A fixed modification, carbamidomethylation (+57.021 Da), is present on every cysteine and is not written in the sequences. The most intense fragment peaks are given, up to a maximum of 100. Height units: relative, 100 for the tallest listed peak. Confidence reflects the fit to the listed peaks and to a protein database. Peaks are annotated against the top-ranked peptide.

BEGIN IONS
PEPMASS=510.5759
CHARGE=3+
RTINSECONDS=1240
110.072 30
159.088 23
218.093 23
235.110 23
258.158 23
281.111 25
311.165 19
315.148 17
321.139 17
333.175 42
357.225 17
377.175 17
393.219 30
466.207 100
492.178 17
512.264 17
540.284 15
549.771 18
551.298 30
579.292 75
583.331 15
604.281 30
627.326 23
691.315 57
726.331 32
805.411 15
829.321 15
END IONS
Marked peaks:
immonium H	110.072
int. SF	235.110
b4	466.207
y4-CH4SO	540.284
a5	551.298
b5	579.292
y4	604.281
y5	691.315
b6	726.331
Rank 1: HVNDLM[Oxidation]LSFYM[Oxidation]K, 0.90
Theoretical neutral mass: 1528.7054 Da
Mass error: +0.3 ppm
Share of listed intensity explained: 51%
Cleavages seen: 5 of 11
Precursor neutral mass: 1528.706 Da
Order not shown by the fragments: H1-D4, F9-K12

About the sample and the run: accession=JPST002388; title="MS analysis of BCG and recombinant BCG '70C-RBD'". Conditions of this sample: organism: Mycobacterium bovis BCG; medium: Sauton medium; extract: SDS-PAGE gel band, in-gel trypsin digest. The protease used was trypsin. Spectra from TripleTOF 5600.